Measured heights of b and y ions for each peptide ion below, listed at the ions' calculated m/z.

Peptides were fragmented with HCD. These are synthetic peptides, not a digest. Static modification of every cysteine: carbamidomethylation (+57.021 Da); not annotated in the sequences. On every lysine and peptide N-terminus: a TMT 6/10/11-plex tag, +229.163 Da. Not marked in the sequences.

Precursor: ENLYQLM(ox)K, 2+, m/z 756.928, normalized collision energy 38
359.2128 719 b_1+
376.2757 679 y_1+
473.2557 999 b_2+
523.3112 70 y_2+
586.3398 859 b_3+
636.3952 70 y_3+
749.4031 929 b_4+
764.4538 50 y_4+
877.4617 819 b_5+
927.5171 30 y_5+
990.5458 280 b_6+

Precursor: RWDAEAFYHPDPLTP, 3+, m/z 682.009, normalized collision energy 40
116.0706 519 y_1+
217.1183 250 y_2+
344.1924 420 b_3++
386.2713 70 b_1+
444.2323 160 b_5++
479.7508 350 b_6++
553.2850 999 b_7++
634.8167 849 b_8++
687.3776 150 b_3+
703.3462 210 b_9++
758.4147 60 b_4+
809.3860 200 b_11++
887.4573 90 b_5+
958.4944 160 b_6+
1105.5629 350 b_7+
1268.6261 310 b_8+
1405.6851 20 b_9+

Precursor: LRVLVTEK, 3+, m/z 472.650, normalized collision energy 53
250.1813 999 b_2++
253.1628 244 y_2++
299.7155 146 b_3++
343.2543 755 b_1+
356.2576 122 b_4++
376.2757 731 y_1+
499.3554 219 b_2+
505.3183 317 y_2+
598.4238 97 b_3+
606.3660 317 y_3+
705.4344 73 y_4+
711.5079 73 b_4+
810.5763 24 b_5+

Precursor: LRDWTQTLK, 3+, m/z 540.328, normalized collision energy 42
250.1813 100 b_2++
307.6948 609 b_3++
343.2543 110 b_1+
376.2757 999 y_1+
400.7345 20 b_4++
451.2583 90 b_5++
489.3598 679 y_2+
499.3554 60 b_2+
515.2876 210 b_6++
565.8114 170 b_7++
590.4075 629 y_3+
614.3823 160 b_3+
622.3535 80 b_8++
718.4661 210 y_4+
819.5137 90 y_5+
901.5093 70 b_5+
1005.5930 50 y_6+
1029.5679 70 b_6+
1120.6200 40 y_7+
1130.6156 30 b_7+
1243.6996 40 b_8+

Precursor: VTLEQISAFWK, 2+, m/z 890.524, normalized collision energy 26
329.2386 949 b_1+
376.2757 719 y_1+
430.2863 350 b_2+
543.3704 420 b_3+
562.3550 629 y_2+
672.4130 619 b_4+
709.4235 440 y_3+
726.4084 20 y_10++
780.4606 290 y_4+
800.4716 529 b_5+
867.4926 999 y_5+
913.5556 659 b_6+
980.5767 330 y_6+
1000.5876 240 b_7+
1071.6248 250 b_8+
1108.6353 350 y_7+
1218.6931 310 b_9+
1237.6779 270 y_8+
1350.7620 150 y_9+
1404.7725 180 b_10+
1451.8096 440 y_10+

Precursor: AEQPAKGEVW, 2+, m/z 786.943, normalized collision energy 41
205.0972 70 y_1+
301.2073 460 b_1+
430.2499 999 b_2+
542.3318 170 b_6++
558.3085 929 b_3+
570.8425 100 b_7++
635.3638 519 b_8++
655.3613 220 b_4+
684.8980 60 b_9++
726.3984 260 b_5+
847.4875 180 y_5+
918.5247 110 y_6+
1015.5774 460 y_7+
1143.6360 50 y_8+
1272.6786 50 y_9+

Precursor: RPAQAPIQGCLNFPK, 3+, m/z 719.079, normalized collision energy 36
237.1679 50 y_2++
376.2757 290 y_1+
377.2321 90 b_5++
386.2713 90 b_1+
425.7585 200 b_6++
473.3285 999 y_2+
482.3005 100 b_7++
546.3298 190 b_8++
554.3612 20 b_3+
574.8405 90 b_9++
620.3969 180 y_3+
654.8558 210 b_10++
682.4198 60 b_4+
711.3979 100 b_11++
734.4398 200 y_4+
753.4569 120 b_5+
768.4193 240 b_12++
841.9536 40 b_13++
847.5239 90 y_5+
963.5937 100 b_7+
1007.5546 30 y_6+
1064.5760 100 y_7+
1091.6523 50 b_8+
1148.6737 70 b_9+
1192.6346 40 y_8+
1308.7043 40 b_10+
1535.8314 20 b_12+

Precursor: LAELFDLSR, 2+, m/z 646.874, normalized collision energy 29
175.1190 170 y_1+
262.1510 20 y_2+
343.2543 200 b_1+
375.2350 869 y_3+
414.2914 70 b_2+
490.2620 30 y_4+
543.3340 170 b_3+
637.3304 20 y_5+
656.4180 130 b_4+
750.4145 170 y_6+
803.4865 80 b_5+
879.4570 70 y_7+
918.5134 999 b_6+
950.4942 310 y_8+
1031.5974 120 b_7+
1118.6295 150 b_8+

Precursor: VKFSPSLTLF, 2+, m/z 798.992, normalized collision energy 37
166.0863 110 y_1+
279.1703 150 y_2+
329.2386 140 b_1+
552.8445 999 b_6++
609.3865 619 b_7++
659.9104 549 b_8++
686.4965 190 b_2+
716.4524 50 b_9++
833.5649 170 b_3+
920.5970 260 b_4+
1104.6818 170 b_6+
1217.7659 80 b_7+
1318.8135 40 b_8+

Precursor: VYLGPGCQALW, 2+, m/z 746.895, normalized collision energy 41
205.0972 220 y_1+
318.1812 40 y_2+
329.2386 220 b_1+
492.3019 410 b_2+
517.2769 20 y_4+
605.3860 430 b_3+
662.4075 999 b_4+
759.4603 20 b_5+
816.4817 300 b_6+
976.5123 100 b_7+
1104.5709 70 b_8+
1175.6080 20 b_9+

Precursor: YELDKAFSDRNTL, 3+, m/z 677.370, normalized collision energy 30
132.1019 40 y_1+
233.1496 50 y_2+
393.2336 90 b_1+
503.2936 340 y_4+
522.2761 150 b_2+
554.3262 130 b_5++
589.8447 200 b_6++
635.3602 60 b_3+
640.8616 999 y_9++
663.3789 330 b_7++
698.3751 70 y_10++
705.3526 50 y_6+
706.8950 110 b_8++
750.3871 509 b_4+
754.9172 130 y_11++
764.4084 559 b_9++
819.4385 120 y_12++
852.4210 60 y_7+
923.4581 40 y_8+

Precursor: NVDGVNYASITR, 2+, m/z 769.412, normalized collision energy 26
175.1190 180 y_1+
276.1666 20 y_2+
344.2131 240 b_1+
389.2507 20 y_3+
443.2816 200 b_2+
476.2827 40 y_4+
547.3198 20 y_5+
558.3085 969 b_3+
615.3300 40 b_4+
710.3832 40 y_6+
714.3984 110 b_5+
824.4261 100 y_7+
828.4413 140 b_6+
923.4945 20 y_8+
980.5160 999 y_9+
991.5046 70 b_7+
1062.5417 90 b_8+
1095.5430 280 y_10+
1149.5737 100 b_9+
1194.6113 180 y_11+
1262.6578 60 b_10+
1363.7056 100 b_11+

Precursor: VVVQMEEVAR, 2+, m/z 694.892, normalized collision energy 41
175.1190 979 y_1+
246.1561 150 y_2+
329.2386 999 b_1+
345.2245 310 y_3+
428.3070 759 b_2+
474.2671 270 y_4+
527.3754 579 b_3+
603.3097 60 y_5+
655.4340 759 b_4+
734.3502 110 y_6+
786.4745 250 b_5+
862.4088 120 y_7+
915.5171 240 b_6+
961.4772 200 y_8+
1044.5597 190 b_7+
1060.5455 290 y_9+
1143.6281 20 b_8+

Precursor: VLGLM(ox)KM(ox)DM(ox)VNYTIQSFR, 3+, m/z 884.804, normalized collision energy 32
175.1190 500 y_1+
322.1874 125 y_2+
329.2386 999 b_1+
409.2194 125 y_3+
442.3227 500 b_2+
499.3441 250 b_3+
537.2780 187 y_4+
558.8644 125 b_6++
612.4282 250 b_4+
650.3621 250 y_5+
689.8956 500 b_8++
751.4097 250 y_6+
763.4133 62 b_9++
812.9474 187 b_10++
869.9689 62 b_11++
914.4730 187 y_7+
951.5006 62 b_12++
1002.0244 62 b_13++
1028.5160 375 y_8+
1127.5844 250 y_9+
1274.6198 312 y_10+
1389.6467 62 y_11+